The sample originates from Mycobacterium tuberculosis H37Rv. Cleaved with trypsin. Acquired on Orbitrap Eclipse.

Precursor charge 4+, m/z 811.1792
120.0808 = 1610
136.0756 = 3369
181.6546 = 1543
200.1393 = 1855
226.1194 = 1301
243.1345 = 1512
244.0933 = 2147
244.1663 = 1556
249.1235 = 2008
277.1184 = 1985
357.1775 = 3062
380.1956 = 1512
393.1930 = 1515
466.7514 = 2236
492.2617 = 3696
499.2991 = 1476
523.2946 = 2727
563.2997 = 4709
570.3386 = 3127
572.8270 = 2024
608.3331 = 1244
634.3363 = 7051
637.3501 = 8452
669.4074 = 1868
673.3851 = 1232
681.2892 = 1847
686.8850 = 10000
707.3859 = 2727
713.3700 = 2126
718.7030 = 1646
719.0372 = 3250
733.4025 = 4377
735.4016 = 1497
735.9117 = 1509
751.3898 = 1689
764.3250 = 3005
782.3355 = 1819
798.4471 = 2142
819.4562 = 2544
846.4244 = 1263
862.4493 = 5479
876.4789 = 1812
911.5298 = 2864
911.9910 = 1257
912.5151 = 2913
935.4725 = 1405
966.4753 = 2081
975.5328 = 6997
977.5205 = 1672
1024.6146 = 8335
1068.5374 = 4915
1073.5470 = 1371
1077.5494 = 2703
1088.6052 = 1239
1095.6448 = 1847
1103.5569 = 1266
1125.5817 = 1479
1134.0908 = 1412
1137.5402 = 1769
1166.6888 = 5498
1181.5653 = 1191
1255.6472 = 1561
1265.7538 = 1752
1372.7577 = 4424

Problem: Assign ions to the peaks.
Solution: 120.0808 -> b_2-NH3++ | 243.1345 -> int IE | 380.1956 -> int PPAN | 393.1930 -> y_3 | 466.7514 -> b_8++ | 492.2617 -> y_4 | 499.2991 -> y_5-CH4SO | 523.2946 -> b_9++ | 563.2997 -> y_5 | 570.3386 -> y_6-CH4SO | 572.8270 -> b_10++ | 608.3331 -> b_17+++ | 634.3363 -> y_6 | 637.3501 -> b_11++ | 669.4074 -> y_7-CH4SO | 686.8850 -> b_12++ | 718.7030 -> b_20+++ | 719.0372 -> b_20+++ M+1 | 733.4025 -> y_7 | 798.4471 -> y_8-CH4SO | 819.4562 -> b_15++ | 862.4493 -> y_8 | 876.4789 -> b_16++ | 911.5298 -> y_9-CH4SO | 911.9910 -> b_17++ | 935.4725 -> y_18++ | 975.5328 -> y_9 | 1068.5374 -> b_20-H2O++ | 1077.5494 -> b_20++ | 1125.5817 -> b_21-NH3++ | 1134.0908 -> b_21++ | 1372.7577 -> b_12

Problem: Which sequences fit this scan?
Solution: VRDVLPDHLVEVPPANADDTIIEVAAVM(ox)AR
Confidence: 99%
Competing matches: none
Probable co-eluting peptide: NELVAAPVLNAELLR, charge 2, m/z 811.47; its peaks: 244.0933 -> b_2 | 357.1775 -> b_3 | 1024.6146 -> y_9 | 1166.6888 -> y_11 | 1265.7538 -> y_12